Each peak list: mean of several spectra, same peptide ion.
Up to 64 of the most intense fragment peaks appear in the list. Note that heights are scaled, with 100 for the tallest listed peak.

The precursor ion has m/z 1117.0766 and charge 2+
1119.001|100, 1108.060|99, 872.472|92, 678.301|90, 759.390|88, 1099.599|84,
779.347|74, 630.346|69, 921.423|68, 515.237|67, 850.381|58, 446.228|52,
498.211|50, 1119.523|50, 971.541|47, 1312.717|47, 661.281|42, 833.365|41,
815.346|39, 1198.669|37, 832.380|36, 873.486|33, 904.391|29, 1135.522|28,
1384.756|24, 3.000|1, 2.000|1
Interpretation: QVSAEYTAANVQVLEALDGVR
Assignment confidence: 99%
Modifications: none
Molecular formula: C96H157N27O34
Monoisotopic mass: 2232.1386 Da
Intensity explained: 83%
Residues whose order the peaks leave open: Q1-E5, A16-L17, D18-R21
Fragment ions:
446.228,y4
630.346,y6
759.390,y7
872.472,y8
971.541,y9
1099.599,y10
1198.669,y11
1312.717,y12
515.237,b5
678.301,b6
779.347,b7
850.381,b8
921.423,b9
498.211,b5-NH3
661.281,b6-NH3
832.380,b8-H2O
833.365,b8-NH3
904.391,b9-NH3
1108.060,precursor-H2O^2
873.486,y8 iso1

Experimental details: The sample was prepared from Zea mays. Precursors were fragmented using CID.